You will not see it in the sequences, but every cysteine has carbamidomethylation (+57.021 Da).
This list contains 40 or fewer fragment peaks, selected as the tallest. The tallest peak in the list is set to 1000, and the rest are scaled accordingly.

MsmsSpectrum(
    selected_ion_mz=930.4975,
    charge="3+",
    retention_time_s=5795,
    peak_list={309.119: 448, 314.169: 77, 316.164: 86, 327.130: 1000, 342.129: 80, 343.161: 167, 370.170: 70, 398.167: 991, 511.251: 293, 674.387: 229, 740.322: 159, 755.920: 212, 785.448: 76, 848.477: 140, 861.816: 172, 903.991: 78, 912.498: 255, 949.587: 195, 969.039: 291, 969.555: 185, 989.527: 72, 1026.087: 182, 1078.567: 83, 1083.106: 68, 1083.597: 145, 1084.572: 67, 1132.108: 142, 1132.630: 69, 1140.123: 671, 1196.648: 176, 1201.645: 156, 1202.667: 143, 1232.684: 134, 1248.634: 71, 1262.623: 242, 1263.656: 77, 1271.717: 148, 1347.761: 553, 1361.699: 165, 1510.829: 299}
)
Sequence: (pyro)-QSQAINDLLEAIYPSVDKREYIIK (strong)
Modifications: cyclisation to pyroglutamate on the N-terminus
Calculated mass: 2788.4647 Da
Precursor error: +2.1 ppm
Matched intensity: 75%
Bond coverage: 10 of 23
From protein: Zinc finger protein 800 (ZNF800, Q2TB10)
Residues: 109-132
Organism: Homo sapiens
Measured neutral mass: 2788.471 Da
What each peak is:
  309.119 b3-H2O
  314.169 int(LEA)
  327.130 b3
  343.161 int(IND)
  370.170 a4
  398.167 b4
  511.251 b5
  674.387 y11++
  740.322 b7
  755.920 y12++
  903.991 y15-NH3++
  912.498 y15++
  949.587 y7
  969.039 y16++
  1083.106 y18++
  1140.123 y19++
  1196.648 y20++
  1232.684 y10-H2O
  1262.623 b12-NH3
  1347.761 y11
  1510.829 y12

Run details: The biological source of the sample is Homo sapiens. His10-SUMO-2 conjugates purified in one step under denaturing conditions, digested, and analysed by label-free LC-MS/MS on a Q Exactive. The sample: strain: U2OS; treatment: hydroxyurea; time: 24 h; extract: His10-SUMO-2 conjugate purification (denaturing). Proteolysis was carried out with trypsin. Frag. method: HCD.